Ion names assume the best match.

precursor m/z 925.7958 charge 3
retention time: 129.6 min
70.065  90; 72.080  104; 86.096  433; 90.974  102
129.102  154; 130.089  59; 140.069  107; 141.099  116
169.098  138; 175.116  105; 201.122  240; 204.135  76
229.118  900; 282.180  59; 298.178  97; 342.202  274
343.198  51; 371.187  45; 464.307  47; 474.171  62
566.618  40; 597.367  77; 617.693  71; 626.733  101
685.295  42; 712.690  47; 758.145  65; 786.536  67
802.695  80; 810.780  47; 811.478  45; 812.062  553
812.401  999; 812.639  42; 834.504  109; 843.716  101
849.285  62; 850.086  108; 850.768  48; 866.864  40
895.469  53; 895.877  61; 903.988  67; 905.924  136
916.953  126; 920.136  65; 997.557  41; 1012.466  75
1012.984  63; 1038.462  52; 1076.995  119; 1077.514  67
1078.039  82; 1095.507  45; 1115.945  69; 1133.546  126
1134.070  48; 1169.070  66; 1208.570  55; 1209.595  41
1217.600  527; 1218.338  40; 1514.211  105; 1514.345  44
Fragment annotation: immonium P 70.07; immonium V 72.08; immonium L/I 86.10; y(1)-H2O 129.10; a(2) 201.12; b(2) 229.12; internal-LPA 282.18; b(3) 342.20; y(22)+++ 812.06; y(22)+++ isotope 812.40; precursor-NH3+++ 920.14; y(19)++ 1077.00; y(20)++ 1133.55; y(21)++ 1169.07; y(22)++ 1217.60
Likeliest peptide: DLLPALETLAESLGDKEDEFDDIVK, 60%

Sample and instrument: Sample source (organism): Haloferax mediterranei ATCC 33500. The sample: strain: R-4 (ATCC 33500); material: membrane fraction (detergent micelles); genotype: wild type; treatment: anaerobic with 50 mM nitrate (denitrifying); time: 6 days anaerobic incubation; medium: 20% salt water with 0.5% yeast extract; extract: Triton X-100 solubilised membrane proteins; method: reversed-phase peptide LC, positive ESI QTOF, Auto MS/MS. Protease for the digest: trypsin. Fragmentation technique: CID.